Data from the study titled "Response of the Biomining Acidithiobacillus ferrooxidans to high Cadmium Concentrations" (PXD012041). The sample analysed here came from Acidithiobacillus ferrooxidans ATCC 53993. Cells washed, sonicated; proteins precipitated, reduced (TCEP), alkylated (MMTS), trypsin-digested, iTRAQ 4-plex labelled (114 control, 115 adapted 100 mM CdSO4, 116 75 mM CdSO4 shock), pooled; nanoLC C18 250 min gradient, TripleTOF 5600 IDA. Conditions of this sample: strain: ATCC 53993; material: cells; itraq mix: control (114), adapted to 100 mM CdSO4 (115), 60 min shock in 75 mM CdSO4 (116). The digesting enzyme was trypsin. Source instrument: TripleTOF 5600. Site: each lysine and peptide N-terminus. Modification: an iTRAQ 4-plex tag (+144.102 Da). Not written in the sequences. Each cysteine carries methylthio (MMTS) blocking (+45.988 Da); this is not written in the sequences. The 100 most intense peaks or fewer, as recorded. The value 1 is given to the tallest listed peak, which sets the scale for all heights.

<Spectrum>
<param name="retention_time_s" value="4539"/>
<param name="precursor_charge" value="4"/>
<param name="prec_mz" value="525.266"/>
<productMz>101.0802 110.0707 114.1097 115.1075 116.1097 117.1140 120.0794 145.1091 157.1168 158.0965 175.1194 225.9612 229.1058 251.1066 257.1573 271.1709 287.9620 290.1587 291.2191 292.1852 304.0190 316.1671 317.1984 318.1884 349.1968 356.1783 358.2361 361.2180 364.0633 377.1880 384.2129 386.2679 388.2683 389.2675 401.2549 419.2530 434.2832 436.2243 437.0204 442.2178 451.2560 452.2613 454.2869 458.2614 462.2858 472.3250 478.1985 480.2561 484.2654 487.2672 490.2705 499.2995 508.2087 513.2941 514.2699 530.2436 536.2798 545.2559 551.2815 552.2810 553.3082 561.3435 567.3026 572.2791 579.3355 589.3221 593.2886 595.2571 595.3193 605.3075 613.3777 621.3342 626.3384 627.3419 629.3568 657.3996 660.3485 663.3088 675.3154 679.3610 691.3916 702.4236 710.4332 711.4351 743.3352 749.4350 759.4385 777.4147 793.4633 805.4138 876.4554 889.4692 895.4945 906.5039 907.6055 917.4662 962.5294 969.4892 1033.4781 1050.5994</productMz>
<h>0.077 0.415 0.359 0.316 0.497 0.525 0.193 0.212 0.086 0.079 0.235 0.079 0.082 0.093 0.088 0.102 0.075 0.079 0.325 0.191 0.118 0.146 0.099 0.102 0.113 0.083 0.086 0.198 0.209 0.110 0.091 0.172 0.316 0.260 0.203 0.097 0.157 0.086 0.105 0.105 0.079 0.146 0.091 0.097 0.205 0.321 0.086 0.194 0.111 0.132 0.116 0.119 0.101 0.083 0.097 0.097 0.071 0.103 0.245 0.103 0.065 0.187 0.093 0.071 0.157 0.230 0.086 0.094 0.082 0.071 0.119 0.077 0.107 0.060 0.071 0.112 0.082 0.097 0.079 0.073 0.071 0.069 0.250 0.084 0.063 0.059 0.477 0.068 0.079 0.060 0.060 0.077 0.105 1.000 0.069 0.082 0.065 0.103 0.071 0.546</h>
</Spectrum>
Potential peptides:
* ATYAM[Oxidation]FDYQHPPQPK (90%)
Mods: oxidation on M5
Elemental formula: C91[13C]6H140N22[15N]2O26S
Monoisotopic mass: 2097.0233 Da
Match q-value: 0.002
From protein: NAD(P)/FAD-dependent oxidoreductase (DN052_09350, A0A2W1K2S0)
Protein positions: 340-354
Taxon: Acidithiobacillus ferrooxidans
Observed mass: 2097.035 Da
Peaks accounted for: Imm-H (110.0707); tag reporter (114.1097); tag reporter (115.1075); tag reporter (116.1097); tag reporter (117.1140); Imm-F (120.0794); intact tag (145.1091); y1 (291.2191); b2 (317.1984); y2 (388.2683); a3 (452.2613); b3 (480.2561); y3-NH3 (499.2995); y4 (613.3777); y5 (710.4332); y5 M+1 (711.4351); b11^2+ (743.3352)